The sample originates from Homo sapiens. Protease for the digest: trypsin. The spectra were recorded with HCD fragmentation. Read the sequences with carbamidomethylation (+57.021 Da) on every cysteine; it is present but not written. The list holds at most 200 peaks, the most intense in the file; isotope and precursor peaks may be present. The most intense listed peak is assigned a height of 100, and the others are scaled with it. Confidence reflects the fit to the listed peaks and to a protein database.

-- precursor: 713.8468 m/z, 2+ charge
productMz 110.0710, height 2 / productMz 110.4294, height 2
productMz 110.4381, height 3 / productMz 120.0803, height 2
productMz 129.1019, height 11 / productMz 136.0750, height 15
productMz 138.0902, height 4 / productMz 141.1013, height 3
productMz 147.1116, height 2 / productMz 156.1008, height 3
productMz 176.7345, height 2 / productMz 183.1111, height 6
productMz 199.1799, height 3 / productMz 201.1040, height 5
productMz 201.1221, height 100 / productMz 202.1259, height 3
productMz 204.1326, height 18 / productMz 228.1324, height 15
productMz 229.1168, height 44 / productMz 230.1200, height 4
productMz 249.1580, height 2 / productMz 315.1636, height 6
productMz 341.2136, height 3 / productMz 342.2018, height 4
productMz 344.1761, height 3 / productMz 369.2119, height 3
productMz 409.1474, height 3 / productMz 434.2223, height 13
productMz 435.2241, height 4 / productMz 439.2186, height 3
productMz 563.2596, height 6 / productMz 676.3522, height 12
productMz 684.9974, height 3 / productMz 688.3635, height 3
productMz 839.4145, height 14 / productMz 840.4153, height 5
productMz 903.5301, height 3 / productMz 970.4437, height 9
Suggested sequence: DLLNMYIETEGK via the M+1 peak
Reliability: 90%
Modifications: none; Explained intensity: 84%; Backbone bonds with an ion: 9 of 11; Measured neutral mass: 1425.679 Da (M+1 peak); Residues the ladder does not order: D1-L2, T9-E10
Annotation:
  147.1116 y1
  204.1326 y2
  434.2223 y4
  563.2596 y5
  676.3522 y6
  839.4145 y7
  970.4437 y8
  229.1168 b2
  342.2018 b3
  129.1019 y1-H2O
  315.1636 y3-H2O
  439.2186 b4-NH3
  201.1221 a2
  228.1324 int(LN)
  341.2136 int(LLN)
  136.0750 imm(Y)
  202.1259 a2 13C
  230.1200 b2 13C
  435.2241 y4 13C
  840.4153 y7 13C